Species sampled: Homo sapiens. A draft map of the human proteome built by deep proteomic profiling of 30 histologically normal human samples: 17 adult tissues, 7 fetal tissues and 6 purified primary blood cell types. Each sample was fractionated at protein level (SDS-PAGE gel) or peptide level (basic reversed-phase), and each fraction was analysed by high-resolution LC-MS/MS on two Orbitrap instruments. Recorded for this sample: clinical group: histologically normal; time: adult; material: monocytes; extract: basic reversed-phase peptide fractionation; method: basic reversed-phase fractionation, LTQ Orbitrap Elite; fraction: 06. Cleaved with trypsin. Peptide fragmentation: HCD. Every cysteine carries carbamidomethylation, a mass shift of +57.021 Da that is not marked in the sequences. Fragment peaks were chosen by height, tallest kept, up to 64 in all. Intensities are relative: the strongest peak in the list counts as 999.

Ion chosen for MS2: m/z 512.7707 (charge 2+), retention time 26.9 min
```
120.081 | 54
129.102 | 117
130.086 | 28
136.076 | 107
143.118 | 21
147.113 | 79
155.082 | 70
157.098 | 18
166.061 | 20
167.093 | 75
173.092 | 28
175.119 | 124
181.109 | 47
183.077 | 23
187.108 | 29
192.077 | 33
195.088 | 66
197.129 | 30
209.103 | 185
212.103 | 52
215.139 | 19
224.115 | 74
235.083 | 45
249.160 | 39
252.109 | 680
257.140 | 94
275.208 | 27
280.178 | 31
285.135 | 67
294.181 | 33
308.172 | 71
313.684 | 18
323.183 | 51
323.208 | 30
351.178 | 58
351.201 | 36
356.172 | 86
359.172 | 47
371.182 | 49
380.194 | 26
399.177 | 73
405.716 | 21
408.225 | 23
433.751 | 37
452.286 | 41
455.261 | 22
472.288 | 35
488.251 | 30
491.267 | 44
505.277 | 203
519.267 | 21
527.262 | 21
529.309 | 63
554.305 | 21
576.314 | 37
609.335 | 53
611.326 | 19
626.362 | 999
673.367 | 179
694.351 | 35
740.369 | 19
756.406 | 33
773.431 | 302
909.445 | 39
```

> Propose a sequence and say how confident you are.
- (carb)-AHFPGPVTR - firm, 99%

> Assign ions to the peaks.
immonium F = 120.081, PG internal = 155.082, y1 = 175.119, PV internal = 197.129, a2 = 224.115, b2 = 252.109, HF-CO internal = 257.140, HF internal = 285.135, y6++ = 313.684, PGPV internal = 351.201, a3 = 371.182, b3 = 399.177, y4-NH3 = 455.261, y4 = 472.288, y5 = 529.309, y6-NH3 = 609.335, y6 = 626.362, y7-NH3 = 756.406, y7 = 773.431

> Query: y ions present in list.
y1, y4, y5, y6 and y7.